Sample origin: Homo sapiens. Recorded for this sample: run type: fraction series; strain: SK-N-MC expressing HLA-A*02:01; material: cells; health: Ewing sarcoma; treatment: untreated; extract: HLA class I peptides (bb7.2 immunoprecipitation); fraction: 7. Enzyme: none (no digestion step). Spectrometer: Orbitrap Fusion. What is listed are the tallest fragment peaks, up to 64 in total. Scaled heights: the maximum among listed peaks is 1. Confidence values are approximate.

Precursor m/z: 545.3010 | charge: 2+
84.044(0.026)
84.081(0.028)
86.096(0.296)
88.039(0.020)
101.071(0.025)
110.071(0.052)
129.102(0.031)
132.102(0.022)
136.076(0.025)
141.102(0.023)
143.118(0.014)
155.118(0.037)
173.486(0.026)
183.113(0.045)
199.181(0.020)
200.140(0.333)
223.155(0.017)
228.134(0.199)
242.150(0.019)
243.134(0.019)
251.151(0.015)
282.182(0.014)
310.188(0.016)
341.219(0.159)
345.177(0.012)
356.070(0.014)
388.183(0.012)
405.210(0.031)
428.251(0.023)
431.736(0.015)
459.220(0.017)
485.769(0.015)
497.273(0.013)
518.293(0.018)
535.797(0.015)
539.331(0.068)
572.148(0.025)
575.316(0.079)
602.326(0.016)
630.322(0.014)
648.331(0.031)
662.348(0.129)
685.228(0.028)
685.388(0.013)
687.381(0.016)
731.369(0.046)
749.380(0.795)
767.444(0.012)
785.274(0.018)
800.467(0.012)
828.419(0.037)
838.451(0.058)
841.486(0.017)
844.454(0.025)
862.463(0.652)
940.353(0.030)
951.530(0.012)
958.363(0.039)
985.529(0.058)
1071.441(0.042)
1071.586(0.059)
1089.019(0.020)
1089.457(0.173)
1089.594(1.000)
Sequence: NLISSGIRET
Assignment confidence: firm
PTMs: none | Molecular formula: C45H80N14O17 | Calculated mass: 1088.5826 Da | Intensity explained: 75% | Bonds covered: 8 of 9 | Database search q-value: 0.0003 | From protein: Deoxyhypusine synthase (DHPS, P49366) | Position in protein: 106-115 | Taxon: Homo sapiens | Precursor neutral mass: 1088.587 Da | Order not fixed by the main ion series: N1-L2
Identified fragments:
imm E-H2O 84.044
imm L/I 86.096
a2 200.140
b2 228.134
b3 341.219
int(ISSG) 345.177
y3-NH3 388.183
y3 405.210
b4 428.251
y8(2+) 431.736
b9(2+) 485.769
b5-H2O 497.273
y4 518.293
y5 575.316
y6 662.348
b7 685.388
y7-H2O 731.369
y7 749.380
b8 841.486
y8-H2O 844.454
y8 862.463
parent 1089.594